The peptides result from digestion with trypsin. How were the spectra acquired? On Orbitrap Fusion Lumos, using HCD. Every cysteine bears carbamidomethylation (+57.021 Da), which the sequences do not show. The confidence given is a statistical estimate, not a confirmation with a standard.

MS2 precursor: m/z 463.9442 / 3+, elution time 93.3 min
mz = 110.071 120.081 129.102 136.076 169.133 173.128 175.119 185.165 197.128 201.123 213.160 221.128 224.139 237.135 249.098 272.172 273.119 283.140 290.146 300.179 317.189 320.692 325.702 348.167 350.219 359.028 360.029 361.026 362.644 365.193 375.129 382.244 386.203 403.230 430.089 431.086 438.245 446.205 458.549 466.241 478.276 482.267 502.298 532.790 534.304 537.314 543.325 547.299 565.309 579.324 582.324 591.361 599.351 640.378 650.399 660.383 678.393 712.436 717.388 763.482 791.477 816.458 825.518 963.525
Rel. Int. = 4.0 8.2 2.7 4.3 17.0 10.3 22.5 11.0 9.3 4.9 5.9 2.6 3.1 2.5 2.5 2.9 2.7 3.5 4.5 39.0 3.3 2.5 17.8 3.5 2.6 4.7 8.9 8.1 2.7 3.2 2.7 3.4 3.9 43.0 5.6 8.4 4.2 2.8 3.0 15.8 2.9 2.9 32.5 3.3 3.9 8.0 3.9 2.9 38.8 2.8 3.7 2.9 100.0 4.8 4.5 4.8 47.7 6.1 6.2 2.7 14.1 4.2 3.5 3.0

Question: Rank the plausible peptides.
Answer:
1) SLQHVLLPVLDR (confidence 99%)

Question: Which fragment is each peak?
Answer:
- y1, 175.119
- y2, 290.146
- y3, 403.230
- y4, 502.298
- y5, 599.351
- y5²⁺, 300.179
- y6, 712.436
- y7, 825.518
- b2, 201.123
- b4, 466.241
- b5, 565.309
- b6, 678.393
- b7, 791.477
- y2-NH3, 273.119
- y3-NH3, 386.203
- y5-NH3, 582.324
- b5-H2O, 547.299
- b6-H2O, 660.383
- a2, 173.128
- a4, 438.245
- a5, 537.314
- a6, 650.399
- a7, 763.482
- PV-CO internal, 169.133
- VL-CO internal, 185.165
- PV internal, 197.128
- VL internal, 213.160
- HV internal, 237.135
- HVL internal, 350.219
- QHV internal, 365.193
- LQHV internal, 478.276
- H immonium, 110.071

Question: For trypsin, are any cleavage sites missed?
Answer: No.

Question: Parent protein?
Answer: Complement factor D (CFD, P00746), residues 165 to 176.

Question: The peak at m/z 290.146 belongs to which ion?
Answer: The peak at m/z 290.146 is y2: the last 2 residues (DR), charge 1+.